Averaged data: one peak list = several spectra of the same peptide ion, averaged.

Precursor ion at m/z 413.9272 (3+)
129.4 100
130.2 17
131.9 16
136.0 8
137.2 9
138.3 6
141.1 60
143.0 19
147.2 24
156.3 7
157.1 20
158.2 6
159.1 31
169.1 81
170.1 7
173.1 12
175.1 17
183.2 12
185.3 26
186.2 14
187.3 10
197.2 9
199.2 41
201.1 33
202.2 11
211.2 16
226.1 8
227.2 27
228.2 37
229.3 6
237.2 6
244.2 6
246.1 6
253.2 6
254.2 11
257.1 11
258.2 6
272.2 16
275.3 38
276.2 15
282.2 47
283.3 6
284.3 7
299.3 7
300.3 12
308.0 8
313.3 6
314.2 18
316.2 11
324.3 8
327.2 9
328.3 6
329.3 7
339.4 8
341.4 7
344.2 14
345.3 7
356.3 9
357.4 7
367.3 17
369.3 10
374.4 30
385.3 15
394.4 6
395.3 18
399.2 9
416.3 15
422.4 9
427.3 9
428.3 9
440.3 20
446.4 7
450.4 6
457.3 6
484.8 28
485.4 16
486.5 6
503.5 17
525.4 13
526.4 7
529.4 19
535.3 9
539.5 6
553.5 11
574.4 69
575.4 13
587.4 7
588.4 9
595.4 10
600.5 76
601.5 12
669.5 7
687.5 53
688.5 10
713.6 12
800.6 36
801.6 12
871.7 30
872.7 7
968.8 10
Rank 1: TGLPALIAEVKK, 0.99
Modifications: none | Monoisotopic mass: 1238.7598 Da | Explained intensity: 33% | Cleavages seen: 10 of 11 | Order taken from the database: T1-G2
Peak labels: y1 147.2, y2 275.3, y3 374.4, y4 503.5, y5 574.4, y6 687.5, y6²⁺ 344.2, y7 800.6, y8 871.7, y9 968.8, y9²⁺ 484.8, b2 159.1, b3 272.2, b4 369.3, b5 440.3, b6 553.5, y6-H2O 669.5, b2-H2O 141.1, b5-H2O 422.4, a3 244.2, y5 M+1 575.4, y6 M+1 688.5, y7 M+1 801.6, y8 M+1 872.7

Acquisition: The sample material stems from Zea mays. The experiment used HCD for fragmentation. Fragment tolerance: 0.5 m/z.